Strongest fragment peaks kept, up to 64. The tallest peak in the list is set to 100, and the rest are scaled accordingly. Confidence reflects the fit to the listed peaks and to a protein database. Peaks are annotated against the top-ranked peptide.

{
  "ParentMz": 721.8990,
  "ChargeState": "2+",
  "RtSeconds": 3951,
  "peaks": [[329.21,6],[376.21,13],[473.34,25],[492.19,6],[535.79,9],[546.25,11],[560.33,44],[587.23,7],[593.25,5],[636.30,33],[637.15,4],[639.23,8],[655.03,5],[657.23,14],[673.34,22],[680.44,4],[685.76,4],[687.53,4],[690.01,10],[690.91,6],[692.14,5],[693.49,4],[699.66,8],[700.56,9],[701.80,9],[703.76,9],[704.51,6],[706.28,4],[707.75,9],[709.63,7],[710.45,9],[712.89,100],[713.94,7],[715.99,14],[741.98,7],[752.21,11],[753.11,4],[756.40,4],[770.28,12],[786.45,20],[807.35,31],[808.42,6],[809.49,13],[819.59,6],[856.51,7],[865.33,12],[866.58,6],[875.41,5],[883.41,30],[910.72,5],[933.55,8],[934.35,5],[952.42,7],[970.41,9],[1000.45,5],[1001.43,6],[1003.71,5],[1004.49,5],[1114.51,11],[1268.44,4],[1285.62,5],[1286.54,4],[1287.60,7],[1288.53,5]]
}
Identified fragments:
y1: 376.21
y2: 473.34
y3: 560.33
y4: 673.34
y5: 786.45
y6: 933.55
y7(2+): 535.79
y8(2+): 593.25
b5: 657.23
b6: 770.28
b7: 883.41
b8: 970.41
b4-H2O: 492.19
b5-H2O: 639.23
b6-H2O: 752.21
b7-H2O: 865.33
b8-H2O: 952.42
p-H2O(2+): 712.89
b6-H2O+i: 753.11
Assignment: EQDHFLISPK[TMT6plex] - 0.99
PTMs: a TMT 6/10/11-plex tag on K10
Formula: C63[13C]4H104N15[15N]O19
Precursor error: +4.6 ppm
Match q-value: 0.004
Protein: Beta-adducin (ADD2, P35612)
Precursor neutral mass: 1441.783 Da
Order not shown by the fragments: E1-Q2

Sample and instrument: The material is from Homo sapiens. Proteolysis: trypsin. Recorded with CID fragmentation (instrument: Orbitrap Fusion). Fragments were measured at unit resolution, so match them within 0.5 m/z.